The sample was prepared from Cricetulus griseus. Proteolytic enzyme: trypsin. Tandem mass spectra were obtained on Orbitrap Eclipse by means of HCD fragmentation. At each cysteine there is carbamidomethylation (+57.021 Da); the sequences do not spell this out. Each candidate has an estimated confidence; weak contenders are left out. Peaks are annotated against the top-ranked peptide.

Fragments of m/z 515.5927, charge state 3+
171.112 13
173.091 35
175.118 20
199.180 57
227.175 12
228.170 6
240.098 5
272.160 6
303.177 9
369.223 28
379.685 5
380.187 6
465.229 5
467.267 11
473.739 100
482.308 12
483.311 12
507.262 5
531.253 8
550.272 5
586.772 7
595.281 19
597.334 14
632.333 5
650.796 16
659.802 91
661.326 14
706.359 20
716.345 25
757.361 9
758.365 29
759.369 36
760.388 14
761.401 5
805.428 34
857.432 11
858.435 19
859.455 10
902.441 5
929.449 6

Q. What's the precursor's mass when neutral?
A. First m/z − 1.00728, then × 3: 1543.756 Da.

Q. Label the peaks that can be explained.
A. 175.12 = y1 +R, 473.74 = y7++, 531.25 = y8++ +D, 595.28 = y9++ +Q, 659.80 = y10++ +E, 716.35 = y11++ +I, 227.18 = b2 +LI, 929.45 = y7-NH3, 465.23 = y7-NH3++, 586.77 = y9-NH3++, 650.80 = y10-H2O++, 199.18 = a2

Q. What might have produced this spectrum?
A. LIEQDPYERPER (high)
Another precursor seems to contribute: TAVCDIPPR, charge 2, m/z 514.76; its peaks: 173.09 = b2, 272.16 = b3, 369.22 = y3, 482.31 = y4, 597.33 = y5, 757.36 = y6